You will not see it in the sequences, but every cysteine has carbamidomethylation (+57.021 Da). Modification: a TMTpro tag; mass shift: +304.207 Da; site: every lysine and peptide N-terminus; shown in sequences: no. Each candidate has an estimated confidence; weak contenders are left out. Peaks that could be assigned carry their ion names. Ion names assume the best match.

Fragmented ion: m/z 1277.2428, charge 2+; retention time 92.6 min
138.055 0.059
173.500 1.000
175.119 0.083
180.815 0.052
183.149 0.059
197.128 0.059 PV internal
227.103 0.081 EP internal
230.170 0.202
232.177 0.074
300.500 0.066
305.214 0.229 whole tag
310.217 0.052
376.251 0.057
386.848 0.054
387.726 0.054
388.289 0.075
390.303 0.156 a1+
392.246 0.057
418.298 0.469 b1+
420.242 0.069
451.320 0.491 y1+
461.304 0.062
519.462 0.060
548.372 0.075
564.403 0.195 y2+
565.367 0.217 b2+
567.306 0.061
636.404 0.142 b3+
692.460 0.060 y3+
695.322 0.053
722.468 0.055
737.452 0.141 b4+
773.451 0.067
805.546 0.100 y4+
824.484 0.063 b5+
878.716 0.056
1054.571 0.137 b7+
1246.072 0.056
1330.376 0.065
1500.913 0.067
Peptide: IFATSTEPVLQQELQLK
Match probability: 99%
Modifications: only the fixed ones | Elemental formula: C104[13C]14H195N23[15N]4O34 | Mass error: -0.0 ppm | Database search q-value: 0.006 | Observed mass: 2552.471 Da

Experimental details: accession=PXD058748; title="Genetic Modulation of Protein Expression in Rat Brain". The sample was taken from Rattus norvegicus. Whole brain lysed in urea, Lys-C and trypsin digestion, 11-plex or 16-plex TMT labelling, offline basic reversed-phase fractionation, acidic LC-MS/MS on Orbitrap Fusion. Protease: trypsin. Instrument: Orbitrap Fusion, HCD.